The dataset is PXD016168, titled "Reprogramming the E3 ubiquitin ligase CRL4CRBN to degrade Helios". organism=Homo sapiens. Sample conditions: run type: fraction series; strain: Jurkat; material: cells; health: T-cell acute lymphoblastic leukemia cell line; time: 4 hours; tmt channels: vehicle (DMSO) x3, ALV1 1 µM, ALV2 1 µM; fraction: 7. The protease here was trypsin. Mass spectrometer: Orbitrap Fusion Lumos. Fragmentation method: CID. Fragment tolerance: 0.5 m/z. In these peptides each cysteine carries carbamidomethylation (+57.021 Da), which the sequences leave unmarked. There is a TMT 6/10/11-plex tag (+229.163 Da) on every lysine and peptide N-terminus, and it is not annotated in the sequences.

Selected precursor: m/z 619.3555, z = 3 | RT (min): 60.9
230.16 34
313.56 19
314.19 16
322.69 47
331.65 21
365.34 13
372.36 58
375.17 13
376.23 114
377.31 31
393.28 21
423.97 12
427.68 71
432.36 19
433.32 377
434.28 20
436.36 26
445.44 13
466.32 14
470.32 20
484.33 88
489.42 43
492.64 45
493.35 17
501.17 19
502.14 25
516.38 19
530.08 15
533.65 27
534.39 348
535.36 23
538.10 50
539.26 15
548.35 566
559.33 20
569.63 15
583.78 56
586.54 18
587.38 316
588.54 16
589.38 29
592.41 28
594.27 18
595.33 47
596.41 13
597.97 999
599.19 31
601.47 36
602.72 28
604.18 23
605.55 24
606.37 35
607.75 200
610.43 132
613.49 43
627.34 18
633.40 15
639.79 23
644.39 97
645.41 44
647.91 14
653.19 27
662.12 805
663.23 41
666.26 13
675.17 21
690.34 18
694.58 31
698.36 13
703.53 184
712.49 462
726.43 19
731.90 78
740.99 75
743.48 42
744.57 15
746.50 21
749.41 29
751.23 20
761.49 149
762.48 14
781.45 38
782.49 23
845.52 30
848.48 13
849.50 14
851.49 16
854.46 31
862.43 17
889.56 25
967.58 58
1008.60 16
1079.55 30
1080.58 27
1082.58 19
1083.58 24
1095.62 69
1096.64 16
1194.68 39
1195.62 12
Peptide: VHGAMELQVQTGK
Probability: 99%
Other candidates: nothing close
Formula: C75[13C]8H140N20[15N]2O23S
Calculated mass: 1855.0391 Da
Matched intensity: 65%
Cleavages seen: 7 of 12
Protein: V-type immunoglobulin domain-containing suppressor of T-cell activation (VSIR, Q9H7M9)
Protein positions: 160-172
Organism: Homo sapiens
Neutral mass: 1855.045 Da
Order not fixed by the main ion series: V1-E6
Matched peaks: 376.23: y1, 377.31: y1 isotope, 433.32: y2, 434.28: y2 isotope, 484.33: b7^2, 534.39: y3, 535.36: y3 isotope, 548.35: b8^2, 597.97: b9^2, 644.39: y4-18, 662.12: b10^2, 703.53: b11-18^2, 712.49: b11^2, 740.99: b12^2, 743.48: y5-18, 744.57: y5-18 isotope, 761.49: y5, 762.48: y5 isotope, 854.46: b6, 889.56: y6, 967.58: b7, 1095.62: b8, 1096.64: b8 isotope, 1194.68: b9, 1195.62: b9 isotope